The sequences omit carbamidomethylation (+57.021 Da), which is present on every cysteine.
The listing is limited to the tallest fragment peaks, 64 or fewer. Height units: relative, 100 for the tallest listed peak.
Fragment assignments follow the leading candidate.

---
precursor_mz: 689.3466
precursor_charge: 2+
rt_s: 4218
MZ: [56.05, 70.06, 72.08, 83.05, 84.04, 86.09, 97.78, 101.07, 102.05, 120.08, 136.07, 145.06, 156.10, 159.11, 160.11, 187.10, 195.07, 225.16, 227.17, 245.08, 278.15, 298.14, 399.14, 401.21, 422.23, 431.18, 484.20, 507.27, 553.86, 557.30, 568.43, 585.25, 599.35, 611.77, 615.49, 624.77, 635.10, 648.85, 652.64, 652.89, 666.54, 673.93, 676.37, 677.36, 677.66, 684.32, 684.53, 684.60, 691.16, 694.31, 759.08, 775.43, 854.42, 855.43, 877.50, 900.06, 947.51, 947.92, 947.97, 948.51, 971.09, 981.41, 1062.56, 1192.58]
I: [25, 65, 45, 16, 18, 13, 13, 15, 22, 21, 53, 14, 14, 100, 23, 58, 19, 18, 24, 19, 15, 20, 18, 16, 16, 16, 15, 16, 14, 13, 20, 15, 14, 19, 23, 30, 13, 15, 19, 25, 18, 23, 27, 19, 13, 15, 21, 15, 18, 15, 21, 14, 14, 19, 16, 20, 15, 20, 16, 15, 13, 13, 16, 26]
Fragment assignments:
| m/z | ion |
|---|---|
| 278.15 | y2 +MK |
| 676.37 | y6 |
| 775.43 | y7 +V |
| 947.51 | y9 +AT |
| 1062.56 | y10 +D |
| 187.10 | b2 +SV |
| 431.18 | b4 +ED |
| 298.14 | b3-H2O |
| 484.20 | b5-H2O |
| 585.25 | b6-H2O |
| 684.32 | b7-H2O |
| 854.42 | b9-H2O |
| 159.11 | a2 |
| 72.08 | imm. V |
| 84.04 | imm. E-H2O |
| 86.09 | imm. L/I |
| 102.05 | imm. E |
| 160.11 | a2 iso1 |
| 948.51 | y9 iso1 |
Best match: SVEDATVAVLDMK (99%)
Molecular formula: C58H100N14O22S
Theoretical neutral mass: 1376.6857 Da
Error: -5.1 ppm
Intensity explained: 35%
Cleavages seen: 6 of 12

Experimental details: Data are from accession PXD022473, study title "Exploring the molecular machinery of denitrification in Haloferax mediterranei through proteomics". The sample was sourced from Haloferax mediterranei ATCC 33500. Experimental condition: strain: R-4 (ATCC 33500); material: membrane fraction (detergent micelles); genotype: wild type; treatment: anaerobic with 50 mM nitrate (denitrifying); time: 6 days anaerobic incubation; medium: 20% salt water with 0.5% yeast extract; extract: Triton X-100 solubilised membrane proteins; method: reversed-phase peptide LC, positive ESI QTOF, Auto MS/MS. Enzymatic digestion was performed using trypsin. Fragmentation mode: CID.